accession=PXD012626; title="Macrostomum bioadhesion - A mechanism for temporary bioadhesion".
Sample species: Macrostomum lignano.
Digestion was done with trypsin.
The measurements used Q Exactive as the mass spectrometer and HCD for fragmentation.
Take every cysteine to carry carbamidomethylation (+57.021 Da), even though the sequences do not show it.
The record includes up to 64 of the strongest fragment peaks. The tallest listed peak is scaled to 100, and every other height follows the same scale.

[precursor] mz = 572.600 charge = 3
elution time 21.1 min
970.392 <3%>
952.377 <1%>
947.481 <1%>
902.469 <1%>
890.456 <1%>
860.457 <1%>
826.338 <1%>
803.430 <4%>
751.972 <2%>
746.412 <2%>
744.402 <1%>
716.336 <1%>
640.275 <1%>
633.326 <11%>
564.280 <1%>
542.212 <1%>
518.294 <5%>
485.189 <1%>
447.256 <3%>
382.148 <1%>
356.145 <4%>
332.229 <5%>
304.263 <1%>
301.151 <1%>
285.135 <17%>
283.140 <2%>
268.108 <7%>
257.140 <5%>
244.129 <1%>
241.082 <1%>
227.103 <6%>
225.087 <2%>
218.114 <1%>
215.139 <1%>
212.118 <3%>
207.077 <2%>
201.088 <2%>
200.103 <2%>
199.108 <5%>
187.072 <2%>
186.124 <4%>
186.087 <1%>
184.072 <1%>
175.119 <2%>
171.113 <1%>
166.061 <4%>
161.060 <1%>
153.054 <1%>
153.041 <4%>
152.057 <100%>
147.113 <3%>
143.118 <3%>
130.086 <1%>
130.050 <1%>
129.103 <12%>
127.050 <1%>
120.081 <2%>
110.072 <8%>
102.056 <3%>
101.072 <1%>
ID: FHPEEEGSGLDADGKK (99%)
Modified residues: none | Formula: C73H110N20O28 | Cleavages seen: 11 of 15 | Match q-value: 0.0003 | Order not fixed by the main ion series: F1-H2, P3-E5, G14-K15
Marked peaks:
102.056,immonium E
110.072,immonium H
120.081,immonium F
129.103,y1-H2O
130.086,y1-NH3
147.113,y1
257.140,a2
285.135,b2
301.151,DGK internal
332.229,y3
356.145,PEE internal
447.256,y4
485.189,PEEE internal
518.294,y5
542.212,PEEEG internal
633.326,y6
640.275,b5
716.336,y14++
746.412,y7
803.430,y8
826.338,b7
890.456,y9
947.481,y10
952.377,b9-H2O
970.392,b9